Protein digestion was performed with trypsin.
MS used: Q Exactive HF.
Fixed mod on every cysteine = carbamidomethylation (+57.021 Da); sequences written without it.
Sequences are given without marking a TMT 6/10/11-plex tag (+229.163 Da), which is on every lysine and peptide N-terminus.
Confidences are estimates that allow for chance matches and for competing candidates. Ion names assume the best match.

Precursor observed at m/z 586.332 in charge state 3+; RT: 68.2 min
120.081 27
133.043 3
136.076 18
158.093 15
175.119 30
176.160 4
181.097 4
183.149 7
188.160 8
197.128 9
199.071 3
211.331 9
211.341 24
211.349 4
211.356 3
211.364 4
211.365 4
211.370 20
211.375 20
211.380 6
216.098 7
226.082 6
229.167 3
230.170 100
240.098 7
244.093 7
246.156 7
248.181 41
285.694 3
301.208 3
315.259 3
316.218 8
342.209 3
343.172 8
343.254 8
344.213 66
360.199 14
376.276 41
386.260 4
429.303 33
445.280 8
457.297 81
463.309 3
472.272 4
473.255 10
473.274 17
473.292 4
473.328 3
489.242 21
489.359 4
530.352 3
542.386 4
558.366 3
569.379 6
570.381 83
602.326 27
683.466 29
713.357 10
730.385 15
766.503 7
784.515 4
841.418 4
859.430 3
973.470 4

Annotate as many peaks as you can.
175.12 (y1) | 246.16 (y2) | 360.20 (y3) | 489.24 (y4) | 602.33 (y5) | 730.39 (y6) | 859.43 (y7) | 973.47 (y8) | 344.21 (b1) | 457.30 (b2) | 570.38 (b3) | 683.47 (b4) | 784.52 (b5) | 158.09 (y1-17) | 343.17 (y3-17) | 713.36 (y6-17) | 841.42 (y7-18) | 766.50 (b5-18) | 316.22 (a1) | 429.30 (a2) | 542.39 (a3) | 216.10 (int(TN)) | 226.08 (int(NE-18)) | 244.09 (int(NE)) | 230.17 (tag ion)

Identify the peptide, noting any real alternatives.
1. NILLTNEQLENAR (99%)

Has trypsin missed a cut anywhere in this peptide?
No.

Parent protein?
Sideroflexin-1 (Sfxn1, Q99JR1), residues 36 to 48.

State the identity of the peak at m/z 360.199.
You are looking at y3 at m/z 360.199, which corresponds to the last 3 residues (NAR), charge 1+.